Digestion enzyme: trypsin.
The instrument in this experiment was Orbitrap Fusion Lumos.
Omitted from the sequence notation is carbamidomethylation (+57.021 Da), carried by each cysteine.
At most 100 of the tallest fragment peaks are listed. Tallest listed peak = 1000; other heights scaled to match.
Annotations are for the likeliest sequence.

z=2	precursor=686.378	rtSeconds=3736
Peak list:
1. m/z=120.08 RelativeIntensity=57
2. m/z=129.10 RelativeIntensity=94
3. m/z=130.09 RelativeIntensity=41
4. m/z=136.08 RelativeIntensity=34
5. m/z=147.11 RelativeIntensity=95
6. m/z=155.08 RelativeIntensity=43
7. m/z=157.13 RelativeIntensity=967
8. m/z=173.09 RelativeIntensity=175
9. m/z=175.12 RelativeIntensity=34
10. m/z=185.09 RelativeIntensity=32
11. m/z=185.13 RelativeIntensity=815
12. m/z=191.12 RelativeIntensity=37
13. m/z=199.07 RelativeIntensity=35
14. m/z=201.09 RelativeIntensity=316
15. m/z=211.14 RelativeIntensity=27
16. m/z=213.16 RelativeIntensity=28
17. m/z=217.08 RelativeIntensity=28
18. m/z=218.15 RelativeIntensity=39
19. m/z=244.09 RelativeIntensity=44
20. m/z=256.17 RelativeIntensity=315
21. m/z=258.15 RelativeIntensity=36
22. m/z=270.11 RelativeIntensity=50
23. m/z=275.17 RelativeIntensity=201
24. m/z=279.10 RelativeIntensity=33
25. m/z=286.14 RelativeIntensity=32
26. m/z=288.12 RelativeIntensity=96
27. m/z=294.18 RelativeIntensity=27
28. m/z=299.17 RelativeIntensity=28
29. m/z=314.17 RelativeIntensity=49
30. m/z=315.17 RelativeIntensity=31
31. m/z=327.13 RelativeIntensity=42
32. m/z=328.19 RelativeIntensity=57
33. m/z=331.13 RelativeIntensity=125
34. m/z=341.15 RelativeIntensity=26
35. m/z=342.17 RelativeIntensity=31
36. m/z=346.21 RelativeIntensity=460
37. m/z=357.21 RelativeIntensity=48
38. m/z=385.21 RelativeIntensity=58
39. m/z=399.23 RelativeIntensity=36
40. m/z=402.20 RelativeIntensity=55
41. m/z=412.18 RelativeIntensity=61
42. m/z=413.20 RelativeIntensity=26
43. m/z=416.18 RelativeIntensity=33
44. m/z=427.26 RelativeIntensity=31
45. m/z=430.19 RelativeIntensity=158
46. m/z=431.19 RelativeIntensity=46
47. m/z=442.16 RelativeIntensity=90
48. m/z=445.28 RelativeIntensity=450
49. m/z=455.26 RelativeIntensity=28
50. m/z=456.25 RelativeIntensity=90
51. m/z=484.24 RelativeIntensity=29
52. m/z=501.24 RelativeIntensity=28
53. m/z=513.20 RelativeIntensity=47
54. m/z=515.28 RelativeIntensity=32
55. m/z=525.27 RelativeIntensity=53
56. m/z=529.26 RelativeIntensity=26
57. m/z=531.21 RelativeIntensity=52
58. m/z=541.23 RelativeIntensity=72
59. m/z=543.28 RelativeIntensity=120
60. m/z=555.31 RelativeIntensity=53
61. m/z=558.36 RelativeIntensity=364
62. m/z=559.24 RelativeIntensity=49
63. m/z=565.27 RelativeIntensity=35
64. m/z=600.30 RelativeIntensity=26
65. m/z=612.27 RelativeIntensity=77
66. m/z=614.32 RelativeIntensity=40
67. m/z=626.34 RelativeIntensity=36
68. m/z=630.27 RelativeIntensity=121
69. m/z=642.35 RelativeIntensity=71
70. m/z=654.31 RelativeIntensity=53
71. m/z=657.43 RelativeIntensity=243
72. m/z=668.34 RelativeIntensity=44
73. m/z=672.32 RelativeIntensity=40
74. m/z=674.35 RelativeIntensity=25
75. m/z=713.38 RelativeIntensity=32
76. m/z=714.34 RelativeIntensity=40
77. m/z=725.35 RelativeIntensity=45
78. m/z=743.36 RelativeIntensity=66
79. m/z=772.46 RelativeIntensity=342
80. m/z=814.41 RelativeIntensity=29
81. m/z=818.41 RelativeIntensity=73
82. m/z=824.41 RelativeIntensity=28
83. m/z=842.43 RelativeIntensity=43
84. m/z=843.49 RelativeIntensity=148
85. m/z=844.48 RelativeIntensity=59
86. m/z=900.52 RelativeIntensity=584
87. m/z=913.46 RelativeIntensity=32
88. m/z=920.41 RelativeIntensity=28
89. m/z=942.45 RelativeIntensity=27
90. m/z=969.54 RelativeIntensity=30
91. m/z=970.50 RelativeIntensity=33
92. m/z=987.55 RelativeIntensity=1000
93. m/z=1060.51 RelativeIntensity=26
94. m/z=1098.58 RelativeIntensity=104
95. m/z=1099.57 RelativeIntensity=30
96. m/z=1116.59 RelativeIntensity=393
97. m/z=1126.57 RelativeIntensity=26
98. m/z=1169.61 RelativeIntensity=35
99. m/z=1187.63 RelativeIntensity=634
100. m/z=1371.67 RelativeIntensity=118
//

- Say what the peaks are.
  129.10 y1-18; 130.09 y1-17; 147.11 y1; 157.13 a2; 173.09 AE-28 internal; 185.13 b2; 199.07 ES-18 internal; 201.09 AE internal; 213.16 VI internal; 217.08 ES internal; 218.15 y2; 244.09 GAD internal; 256.17 b3; 258.15 y3-17; 270.11 AES-18 internal; 275.17 y3; 286.14 ADV internal; 288.12 AES internal; 299.17 VAGA internal; 314.17 IAE internal; 328.19 DVI internal; 331.13 SGAD internal; 346.21 y4; 357.21 a4; 385.21 b4; 399.23 ADVI internal; 427.26 DVIV internal; 445.28 y5; 529.26 b6; 558.36 y6; 600.30 b7; 642.35 y14-17(2+); 657.43 y7; 772.46 y8; 843.49 y9; 900.52 y10; 969.54 y11-18; 987.55 y11; 1098.58 y12-18; 1099.57 y12-17; 1116.59 y12; 1169.61 y13-18; 1187.63 y13

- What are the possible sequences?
  AIAESGADVIVAGAK
How sure: high, 99%

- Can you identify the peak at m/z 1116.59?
  You are looking at y12 at m/z 1116.59, which corresponds to the last 12 residues (ESGADVIVAGAK), charge 1+.

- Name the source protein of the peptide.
  T-complex protein 1 subunit theta (g.20738, A0A1B6FCW8, Cuerna arida), residues 282 to 296.

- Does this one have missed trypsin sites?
  Zero.

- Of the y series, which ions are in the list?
  y1, y2, y3, y4, y5, y6, y7, y8, y9, y10, y11, y12 and y13.